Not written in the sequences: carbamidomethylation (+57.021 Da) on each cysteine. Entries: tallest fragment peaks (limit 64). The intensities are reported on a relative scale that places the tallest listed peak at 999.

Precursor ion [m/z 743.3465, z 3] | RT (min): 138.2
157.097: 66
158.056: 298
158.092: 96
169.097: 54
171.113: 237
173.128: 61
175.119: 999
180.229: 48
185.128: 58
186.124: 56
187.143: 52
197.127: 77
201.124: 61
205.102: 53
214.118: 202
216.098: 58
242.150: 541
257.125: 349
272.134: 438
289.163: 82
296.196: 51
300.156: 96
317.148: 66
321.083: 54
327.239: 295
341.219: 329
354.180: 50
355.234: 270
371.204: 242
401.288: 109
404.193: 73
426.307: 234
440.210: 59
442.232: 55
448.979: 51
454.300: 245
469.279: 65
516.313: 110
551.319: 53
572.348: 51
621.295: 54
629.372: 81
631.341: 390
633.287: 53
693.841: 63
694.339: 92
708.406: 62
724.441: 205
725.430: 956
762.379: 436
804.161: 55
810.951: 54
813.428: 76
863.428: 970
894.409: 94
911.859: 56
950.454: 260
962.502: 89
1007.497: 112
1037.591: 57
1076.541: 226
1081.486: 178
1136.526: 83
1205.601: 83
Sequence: SAGELYECIENVTMDDILR
ID confidence: secure
Modified residues: only the fixed ones
Formula: C93H150N24O35S2
Calculated monoisotopic mass: 2227.0137 Da
Mass error: +1.8 ppm
Matched intensity: 33%
Backbone bonds with an ion: 10 of 18
Protein's organism: Nematostella vectensis
Order not fixed by the main ion series: S1-G3, E4-Y6, E7-E10
Fragment matches:
- y1-17, 158.092
- y1, 175.119
- b3, 216.098
- int. GEL, 300.156
- y3, 401.288
- b5-18, 440.210
- y4, 516.313
- b6, 621.295
- y5, 631.341
- y6, 762.379
- y7, 863.428
- y8, 962.502
- y9, 1076.541

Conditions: Organism of origin: Nematostella vectensis. The protease used was trypsin. Fragmentation was carried out by HCD, with Q Exactive as the instrument.